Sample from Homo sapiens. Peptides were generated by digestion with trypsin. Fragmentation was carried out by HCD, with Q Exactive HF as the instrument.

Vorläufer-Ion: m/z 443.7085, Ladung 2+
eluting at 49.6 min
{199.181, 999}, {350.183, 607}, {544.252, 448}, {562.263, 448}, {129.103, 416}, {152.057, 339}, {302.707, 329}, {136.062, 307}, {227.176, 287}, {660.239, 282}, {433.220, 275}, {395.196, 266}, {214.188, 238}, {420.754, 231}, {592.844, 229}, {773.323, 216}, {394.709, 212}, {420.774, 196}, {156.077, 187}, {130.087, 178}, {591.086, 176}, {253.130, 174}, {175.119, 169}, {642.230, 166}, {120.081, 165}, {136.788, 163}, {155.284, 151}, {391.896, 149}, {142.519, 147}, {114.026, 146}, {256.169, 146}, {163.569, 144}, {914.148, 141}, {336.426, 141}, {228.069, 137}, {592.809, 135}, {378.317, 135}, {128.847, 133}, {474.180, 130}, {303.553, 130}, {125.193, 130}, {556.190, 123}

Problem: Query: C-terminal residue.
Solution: The residue is histidine (H).

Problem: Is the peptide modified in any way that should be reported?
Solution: Yes. To be listed: phosphorylation on T4.

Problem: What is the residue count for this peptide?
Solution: Length: 7 residues.

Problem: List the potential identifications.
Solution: IIET(ph)PPH
P(correct): 99%

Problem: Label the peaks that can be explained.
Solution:
a2: 199.181
y3: 350.183
y5-H3PO4: 562.263
b2: 227.176
y5: 660.239
y4-H3PO4: 433.220
y6: 773.323
y1: 156.077
y2: 253.130
y5-H2O: 642.230

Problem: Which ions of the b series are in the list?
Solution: b2.

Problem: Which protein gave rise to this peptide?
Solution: Calsyntenin-3 (CLSTN3, Q9BQT9), residues 948 to 954.